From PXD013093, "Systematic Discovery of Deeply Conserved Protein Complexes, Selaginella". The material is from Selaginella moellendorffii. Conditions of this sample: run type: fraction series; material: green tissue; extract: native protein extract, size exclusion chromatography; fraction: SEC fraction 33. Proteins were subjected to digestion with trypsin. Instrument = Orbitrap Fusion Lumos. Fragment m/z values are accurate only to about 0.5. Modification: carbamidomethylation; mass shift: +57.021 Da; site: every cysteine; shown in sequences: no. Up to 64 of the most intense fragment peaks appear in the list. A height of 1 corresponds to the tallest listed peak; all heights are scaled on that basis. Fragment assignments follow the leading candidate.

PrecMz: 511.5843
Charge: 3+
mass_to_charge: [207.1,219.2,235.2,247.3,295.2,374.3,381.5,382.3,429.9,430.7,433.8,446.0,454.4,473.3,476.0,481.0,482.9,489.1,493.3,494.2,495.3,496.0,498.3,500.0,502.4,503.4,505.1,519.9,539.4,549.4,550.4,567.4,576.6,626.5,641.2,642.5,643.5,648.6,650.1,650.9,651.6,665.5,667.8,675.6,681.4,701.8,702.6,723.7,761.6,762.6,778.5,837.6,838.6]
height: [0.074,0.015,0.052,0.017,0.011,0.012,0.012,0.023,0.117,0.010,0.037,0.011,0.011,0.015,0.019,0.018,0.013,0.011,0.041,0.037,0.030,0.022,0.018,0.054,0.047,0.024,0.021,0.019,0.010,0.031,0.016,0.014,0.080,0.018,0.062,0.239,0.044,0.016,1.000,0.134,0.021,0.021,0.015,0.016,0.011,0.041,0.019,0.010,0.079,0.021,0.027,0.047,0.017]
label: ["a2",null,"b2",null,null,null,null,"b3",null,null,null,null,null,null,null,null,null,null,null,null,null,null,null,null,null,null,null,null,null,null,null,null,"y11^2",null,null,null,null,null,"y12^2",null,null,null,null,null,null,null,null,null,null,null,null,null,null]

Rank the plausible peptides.
SFFLSHTSSSASFK, probability 99%